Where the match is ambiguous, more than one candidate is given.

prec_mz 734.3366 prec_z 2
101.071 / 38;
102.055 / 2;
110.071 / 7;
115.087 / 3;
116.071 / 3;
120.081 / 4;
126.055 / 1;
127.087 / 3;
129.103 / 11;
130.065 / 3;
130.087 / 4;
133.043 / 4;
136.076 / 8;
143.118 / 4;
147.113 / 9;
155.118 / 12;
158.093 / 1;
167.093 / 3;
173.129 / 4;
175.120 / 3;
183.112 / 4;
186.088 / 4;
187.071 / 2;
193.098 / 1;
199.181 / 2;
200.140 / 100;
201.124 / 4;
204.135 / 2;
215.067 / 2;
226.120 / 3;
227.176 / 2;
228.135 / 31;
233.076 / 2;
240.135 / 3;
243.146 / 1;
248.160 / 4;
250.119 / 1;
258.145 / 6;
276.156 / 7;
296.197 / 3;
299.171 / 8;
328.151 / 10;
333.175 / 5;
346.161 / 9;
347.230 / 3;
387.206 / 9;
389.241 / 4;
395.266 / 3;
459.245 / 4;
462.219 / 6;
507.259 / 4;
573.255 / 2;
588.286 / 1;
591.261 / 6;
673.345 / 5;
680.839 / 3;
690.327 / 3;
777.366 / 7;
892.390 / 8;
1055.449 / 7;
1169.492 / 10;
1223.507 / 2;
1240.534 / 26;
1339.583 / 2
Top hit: [Carbamidomethyl]-AVANYDSVEEGEK (leaning, 80%)
Neutral mass: 1466.659 Da
Fragment annotation:
147.113	y1 +K
276.156	y2 +E
333.175	y3 +G
462.219	y4 +E
591.261	y5 +E
690.327	y6 +V
777.366	y7 +S
892.390	y8 +D
1055.449	y9 +Y
1169.492	y10 +N
1240.534	y11 +A
1339.583	y12 +V
228.135	b2 +[Carbamidomethyl]-AV
299.171	b3 +A
129.103	y1-18
130.087	y1-17
258.145	y2-18
573.255	y5-18
1223.507	y11-17
101.071	a1
200.140	a2
158.093	int AN-28
186.088	int AN
187.071	int EG
102.055	imm E
136.076	imm Y

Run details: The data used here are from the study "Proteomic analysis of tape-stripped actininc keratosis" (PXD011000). The sample was sourced from Homo sapiens. Digestion: trypsin. Precursors were fragmented using HCD; instrument: Q Exactive.